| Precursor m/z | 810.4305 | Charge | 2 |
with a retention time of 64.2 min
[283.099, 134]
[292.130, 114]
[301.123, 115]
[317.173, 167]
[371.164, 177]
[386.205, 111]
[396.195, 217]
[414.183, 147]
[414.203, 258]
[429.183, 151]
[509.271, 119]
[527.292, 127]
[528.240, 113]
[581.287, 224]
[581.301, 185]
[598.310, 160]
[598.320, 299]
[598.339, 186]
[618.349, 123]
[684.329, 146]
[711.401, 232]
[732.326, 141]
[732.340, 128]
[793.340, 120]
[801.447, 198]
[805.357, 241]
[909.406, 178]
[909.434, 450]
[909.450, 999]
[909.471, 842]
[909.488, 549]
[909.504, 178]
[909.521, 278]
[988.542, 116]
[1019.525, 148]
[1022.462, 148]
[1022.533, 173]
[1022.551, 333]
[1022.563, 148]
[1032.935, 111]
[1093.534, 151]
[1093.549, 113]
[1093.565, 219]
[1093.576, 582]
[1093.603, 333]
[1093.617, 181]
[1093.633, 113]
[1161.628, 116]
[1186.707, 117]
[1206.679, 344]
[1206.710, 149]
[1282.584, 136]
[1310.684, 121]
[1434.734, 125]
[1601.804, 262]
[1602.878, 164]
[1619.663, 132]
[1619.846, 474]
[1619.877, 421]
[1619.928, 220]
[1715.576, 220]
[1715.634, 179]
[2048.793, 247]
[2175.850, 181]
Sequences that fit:
1. QGDIIALPQGVVHWS, 90%
Formula: C74H114N20O21 | Intensity explained: 32% | Cleavages seen: 6 of 14 | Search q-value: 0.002 | Measured neutral mass: 1618.846 Da | Peptide ends: one end was not made by the enzyme | Stretches of unproven order: Q1-I4, P8-V12, W14-S15
Labelled peaks: y8 = 909.450, y10 = 1093.576, parent = 1619.846, y11 = 1206.679, b6 = 598.320, b4 = 414.203, b7 = 711.401, b6-NH3 = 581.287, b4-H2O = 396.195, y9 = 1022.533, y3 = 429.183, b3-H2O = 283.099, b5 = 527.292, b5-H2O = 509.271, y2 = 292.130, a4 = 386.205

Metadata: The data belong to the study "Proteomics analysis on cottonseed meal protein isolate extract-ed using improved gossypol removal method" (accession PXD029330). The sample was obtained from Gossypium hirsutum. Sample conditions: material: cottonseed meal protein isolate; treatment: gossypol removal (phosphoric acid in ethanol). Proteins were subjected to digestion with trypsin. MS instrument: TripleTOF 6600.